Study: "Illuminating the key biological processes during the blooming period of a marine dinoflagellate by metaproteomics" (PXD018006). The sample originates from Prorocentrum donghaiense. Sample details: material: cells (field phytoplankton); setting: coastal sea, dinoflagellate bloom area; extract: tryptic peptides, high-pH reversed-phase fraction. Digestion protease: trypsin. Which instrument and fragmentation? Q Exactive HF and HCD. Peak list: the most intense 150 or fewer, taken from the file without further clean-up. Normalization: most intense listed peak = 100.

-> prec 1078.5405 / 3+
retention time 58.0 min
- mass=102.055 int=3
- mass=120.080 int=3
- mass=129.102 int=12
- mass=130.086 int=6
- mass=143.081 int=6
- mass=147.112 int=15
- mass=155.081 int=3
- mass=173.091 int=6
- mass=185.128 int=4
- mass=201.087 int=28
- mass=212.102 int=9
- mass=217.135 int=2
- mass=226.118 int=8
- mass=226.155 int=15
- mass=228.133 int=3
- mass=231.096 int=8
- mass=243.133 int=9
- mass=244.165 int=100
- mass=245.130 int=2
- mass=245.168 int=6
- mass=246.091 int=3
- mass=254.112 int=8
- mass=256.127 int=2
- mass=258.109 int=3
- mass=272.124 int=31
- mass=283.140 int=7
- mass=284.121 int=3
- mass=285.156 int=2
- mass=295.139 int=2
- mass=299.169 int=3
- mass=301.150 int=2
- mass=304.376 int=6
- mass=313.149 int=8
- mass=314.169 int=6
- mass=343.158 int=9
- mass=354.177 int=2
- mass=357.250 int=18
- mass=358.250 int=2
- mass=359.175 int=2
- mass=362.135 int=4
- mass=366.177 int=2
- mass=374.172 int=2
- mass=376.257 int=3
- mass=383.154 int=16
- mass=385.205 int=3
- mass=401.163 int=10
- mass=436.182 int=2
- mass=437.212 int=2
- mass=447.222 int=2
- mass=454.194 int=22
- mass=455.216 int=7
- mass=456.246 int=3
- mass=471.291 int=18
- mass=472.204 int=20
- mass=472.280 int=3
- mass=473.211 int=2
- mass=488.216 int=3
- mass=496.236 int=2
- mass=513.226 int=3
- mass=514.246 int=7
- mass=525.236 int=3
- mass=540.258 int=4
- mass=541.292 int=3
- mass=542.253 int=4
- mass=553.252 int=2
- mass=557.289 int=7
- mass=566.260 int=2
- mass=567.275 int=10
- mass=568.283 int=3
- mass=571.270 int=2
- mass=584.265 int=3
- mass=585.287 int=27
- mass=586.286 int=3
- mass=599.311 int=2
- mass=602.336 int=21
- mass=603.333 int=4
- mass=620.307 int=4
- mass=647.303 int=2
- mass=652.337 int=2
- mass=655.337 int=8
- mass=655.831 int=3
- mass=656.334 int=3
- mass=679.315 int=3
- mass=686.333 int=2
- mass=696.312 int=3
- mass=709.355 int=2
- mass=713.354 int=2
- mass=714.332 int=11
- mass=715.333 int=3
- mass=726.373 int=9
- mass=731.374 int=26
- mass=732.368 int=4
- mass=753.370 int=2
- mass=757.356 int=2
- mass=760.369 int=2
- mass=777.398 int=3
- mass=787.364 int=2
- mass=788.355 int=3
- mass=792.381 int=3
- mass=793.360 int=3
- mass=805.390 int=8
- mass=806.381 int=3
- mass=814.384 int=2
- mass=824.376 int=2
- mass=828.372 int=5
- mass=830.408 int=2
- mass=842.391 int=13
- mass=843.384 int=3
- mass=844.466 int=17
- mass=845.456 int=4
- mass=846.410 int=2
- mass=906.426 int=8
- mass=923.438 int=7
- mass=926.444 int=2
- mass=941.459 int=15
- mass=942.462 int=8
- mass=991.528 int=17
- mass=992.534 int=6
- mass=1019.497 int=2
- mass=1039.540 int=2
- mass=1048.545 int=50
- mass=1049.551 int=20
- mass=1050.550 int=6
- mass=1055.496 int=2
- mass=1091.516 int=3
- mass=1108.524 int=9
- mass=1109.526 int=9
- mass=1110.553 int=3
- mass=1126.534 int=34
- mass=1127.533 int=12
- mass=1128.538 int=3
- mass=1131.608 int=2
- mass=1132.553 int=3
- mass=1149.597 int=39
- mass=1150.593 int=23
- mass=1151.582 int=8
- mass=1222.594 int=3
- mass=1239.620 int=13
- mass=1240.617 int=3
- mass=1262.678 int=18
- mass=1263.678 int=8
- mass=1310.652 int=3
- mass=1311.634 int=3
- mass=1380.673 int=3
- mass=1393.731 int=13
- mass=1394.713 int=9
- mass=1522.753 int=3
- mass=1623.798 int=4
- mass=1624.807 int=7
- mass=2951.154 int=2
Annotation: 147.11 -> y1 +K, 244.17 -> y2 +P, 357.25 -> y3 +L, 471.29 -> y4 +N, 602.34 -> y5 +M, 731.37 -> y6 +E, 844.47 -> y7 +L, 991.53 -> y8 +F, 1048.55 -> y9 +G, 1149.60 -> y10 +T, 1262.68 -> y11 +L, 1393.73 -> y12 +M, 1522.75 -> y13 +E, 1623.80 -> y14 +T, 201.09 -> b2 +EA, 272.12 -> b3 +A, 401.16 -> b4 +E, 472.20 -> b5 +A, 585.29 -> b6 +L, 714.33 -> b7 +E, 842.39 -> b8 +Q, 941.46 -> b9 +V, 1055.50 -> b10 +N, 1126.53 -> b11 +A, 1239.62 -> b12 +I, 1310.65 -> b13 +A, 129.10 -> y1-H2O, 130.09 -> y1-NH3, 226.16 -> y2-H2O, 753.37 -> y13-NH3++, 254.11 -> b3-H2O, 383.15 -> b4-H2O, 454.19 -> b5-H2O, 567.28 -> b6-H2O, 696.31 -> b7-H2O, 824.38 -> b8-H2O, 923.44 -> b9-H2O, 1108.52 -> b11-H2O, 1222.59 -> b12-NH3, 102.06 -> a1, 173.09 -> a2, 557.29 -> a6, 686.33 -> a7, 143.08 -> AA internal, 185.13 -> AL internal, 217.14 -> ML-CO internal, 228.13 -> QV internal, 231.10 -> TE internal, 243.13 -> LE internal, 245.13 -> ML internal, 246.09 -> MN internal, 258.11 -> EQ internal, 285.16 -> VNA internal, 299.17 -> NAI internal, 301.15 -> AAGT internal, 314.17 -> EAL internal, 343.16 -> AAEA internal, 359.18 -> MNL internal, 362.14 -> TEM internal, 374.17 -> EML internal, 385.21 -> AEAL internal, 447.22 -> GFLE internal, 488.22 -> LEMN internal, 120.08 -> imm. F, 245.17 -> y2 13C, 358.25 -> y3 13C, 473.21 -> b5 13C, 568.28 -> b6-H2O 13C, 586.29 -> b6 13C, 715.33 -> b7 13C, 942.46 -> b9 13C, 992.53 -> y8 13C, 1049.55 -> y9 13C, 1050.55 -> y9 13C2, 1109.53 -> b11-H2O 13C, 1127.53 -> b11 13C, 1128.54 -> b11 13C2, 1150.59 -> y10 13C, 1240.62 -> b12 13C, 1263.68 -> y11 13C
Likeliest peptide: EAAEALEQVNAIAAGTATEMLTGFLEMNLPK
Reliability: very high
Alternatives: -
Elemental formula: C140H229N35O48S2
Calculated monoisotopic mass: 3232.5996 Da
Error: +0.0 ppm
Backbone bonds with an ion: 26 of 30